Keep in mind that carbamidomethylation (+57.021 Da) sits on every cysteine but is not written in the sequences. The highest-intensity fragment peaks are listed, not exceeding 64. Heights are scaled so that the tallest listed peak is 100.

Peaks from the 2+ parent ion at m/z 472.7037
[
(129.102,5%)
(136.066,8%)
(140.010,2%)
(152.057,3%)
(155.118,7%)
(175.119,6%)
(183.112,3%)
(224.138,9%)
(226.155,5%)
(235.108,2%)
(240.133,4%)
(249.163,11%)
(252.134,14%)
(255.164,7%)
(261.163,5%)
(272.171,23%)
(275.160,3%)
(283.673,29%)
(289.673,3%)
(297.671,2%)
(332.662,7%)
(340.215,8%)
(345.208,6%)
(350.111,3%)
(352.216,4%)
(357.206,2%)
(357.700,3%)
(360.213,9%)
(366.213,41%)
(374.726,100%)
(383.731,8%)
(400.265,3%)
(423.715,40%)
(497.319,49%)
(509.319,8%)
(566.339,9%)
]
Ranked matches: {"S(ph)LS(ph)PKPR": "99%"}
PTMs: phosphorylation on S1 and phosphorylation on S3
Precursor mass error: -0.1 ppm
Observed mass: 943.393 Da
Identified fragments:
mz,ion
497.32,y(4)+
423.72,prec-H3PO4++
283.67,y(5)-H3PO4++
272.17,y(2)+
249.16,y(4)++
566.34,y(5)-H3PO4+
340.22,y(6)-H3PO4++
332.66,y(5)++
175.12,y(1)+
226.16,internal PK
400.27,y(3)+
350.11,b(3)-H3PO4+
183.11,b(2)-H3PO4+
140.01,a(1)+

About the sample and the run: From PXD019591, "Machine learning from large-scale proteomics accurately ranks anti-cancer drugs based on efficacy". The material is from Homo sapiens. Sample conditions: material: cancer cell line. Digested with trypsin. The instrument was Q Exactive Plus.